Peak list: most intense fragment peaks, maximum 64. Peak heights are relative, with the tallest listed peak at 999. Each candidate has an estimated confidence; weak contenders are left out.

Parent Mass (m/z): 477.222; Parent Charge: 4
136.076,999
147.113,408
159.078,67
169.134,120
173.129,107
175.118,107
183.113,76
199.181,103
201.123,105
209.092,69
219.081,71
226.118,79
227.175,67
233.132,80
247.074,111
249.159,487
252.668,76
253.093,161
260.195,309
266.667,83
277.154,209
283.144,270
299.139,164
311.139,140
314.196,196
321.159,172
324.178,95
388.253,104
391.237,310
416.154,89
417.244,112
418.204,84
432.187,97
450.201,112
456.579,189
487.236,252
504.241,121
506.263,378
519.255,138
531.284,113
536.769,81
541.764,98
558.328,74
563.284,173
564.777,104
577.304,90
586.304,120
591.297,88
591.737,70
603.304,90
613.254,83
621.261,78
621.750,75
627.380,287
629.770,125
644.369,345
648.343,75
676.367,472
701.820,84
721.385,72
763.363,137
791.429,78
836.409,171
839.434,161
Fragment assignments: 136.076 immonium Y, 147.113 y1, 506.263 y4, 391.237 y3, 260.195 y2, 299.139 b5-H2O²⁺, 763.363 y7, 629.770 b10²⁺, 564.777 y10²⁺, 577.304 y5, 416.154 internal YDH, 701.820 y12-NH3²⁺, 226.118 b2-NH3, 621.261 b10-NH3²⁺, 648.343 y6
Likeliest peptide: NKEDQYDHLDAADMLK, probability 99%
PTMs: none; Molecular formula: C80H124N22O30S; Calculated monoisotopic mass: 1904.8574 Da; Cleavages seen: 8 of 15; Stretches of unproven order: N1-Y6, D7-L9

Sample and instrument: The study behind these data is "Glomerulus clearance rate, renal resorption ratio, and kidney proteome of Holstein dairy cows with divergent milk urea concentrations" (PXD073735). In terms of species, the sample is from Bos taurus. Recorded for this sample: strain: German Holstein; material: kidney cortex and medulla; medium: total mixed ration, 15% crude protein. Proteolysis was carried out with trypsin. The instrument in this experiment was Q Exactive HF.